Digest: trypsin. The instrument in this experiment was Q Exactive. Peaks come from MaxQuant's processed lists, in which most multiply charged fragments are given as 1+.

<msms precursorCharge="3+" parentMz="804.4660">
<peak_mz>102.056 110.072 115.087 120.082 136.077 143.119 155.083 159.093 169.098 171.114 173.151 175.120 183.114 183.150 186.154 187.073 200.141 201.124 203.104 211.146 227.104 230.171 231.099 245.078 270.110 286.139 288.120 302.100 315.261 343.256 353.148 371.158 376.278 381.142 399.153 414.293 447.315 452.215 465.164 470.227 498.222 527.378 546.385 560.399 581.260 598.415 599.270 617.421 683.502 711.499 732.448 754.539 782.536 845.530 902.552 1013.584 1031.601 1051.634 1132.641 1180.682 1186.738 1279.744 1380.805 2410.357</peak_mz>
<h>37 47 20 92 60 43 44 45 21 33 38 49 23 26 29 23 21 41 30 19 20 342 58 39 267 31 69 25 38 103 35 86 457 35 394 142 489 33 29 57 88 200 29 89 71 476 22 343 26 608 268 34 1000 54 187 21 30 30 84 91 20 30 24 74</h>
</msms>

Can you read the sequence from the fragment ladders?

The precursor at m/z 804.4660, charge 3+, has a neutral mass of 2410.376 Da.

y series from the C-terminal end, starting value H2O + H+ (19.018):
y1 376.278: +357.260 = K(+229.16)
y2 447.315: +71.037 = A
y3 560.399: +113.084 = L/I
y4 617.421: +57.022 = G
y5 732.448: +115.027 = D
y6 845.530: +113.082 = L/I
y7 902.552: +57.022 = G
y8 1031.601: +129.049 = E
y9 1132.641: +101.040 = T
Step from the last y ion to MH+: 1278.74 = unidentified residues

b series | from N-terminus | start H+ (1.007):
b1 343.256: +342.249 = L/I with the terminal +229.16
b2 414.293: +71.037 = A
b3 527.378: +113.085 = L/I
b4 598.415: +71.037 = A
b5 711.499: +113.084 = L/I
b6 782.536: +71.037 = A
b? 1051.634: +269.098 = unidentified residues
b? 1180.682: +129.048 = E
b? 1279.744: +99.062 = V
b? 1380.805: +101.061 = T

So far the sequence reads [TMT6plex]-LALALA[269.098 Da]EVTEGLDGLAK[TMT6plex], with masses in place of the unread parts. Mass does not tell L from I, so L stands for either.

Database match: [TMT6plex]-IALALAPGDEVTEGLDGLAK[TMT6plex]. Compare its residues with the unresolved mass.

269.098 = PGD (calculated 269.101)
Total: 2410.372 Da calculated, 2410.376 Da from the precursor.

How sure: secure
Fragment annotation:
y1	376.278
y2	447.315
y3	560.399
y4	617.421
y5	732.448
y6	845.530
y7	902.552
y8	1031.601
y9	1132.641
b1	343.256
b2	414.293
b3	527.378
b4	598.415
b5	711.499
b6	782.536
b9	1051.634
b10	1180.682
b11	1279.744
b12	1380.805
y8-H2O	1013.584
a1	315.261
a5	683.502
a6	754.539
int(GL-CO)	143.119
int(PG)	155.083
int(AP)	169.098
int(GL)	171.114
int(VT-H2O)	183.114
int(EG)	187.073
int(VT)	201.124
int(TE-CO)	203.104
int(TE)	231.099
int(DE)	245.078
int(PGD)	270.110
int(GLD)	286.139
int(TEG)	288.120
int(GDE)	302.100
int(PGDE)	399.153
int(PGDEV)	498.222
int(PGDEVT)	599.270
E immonium	102.056
whole tag	230.171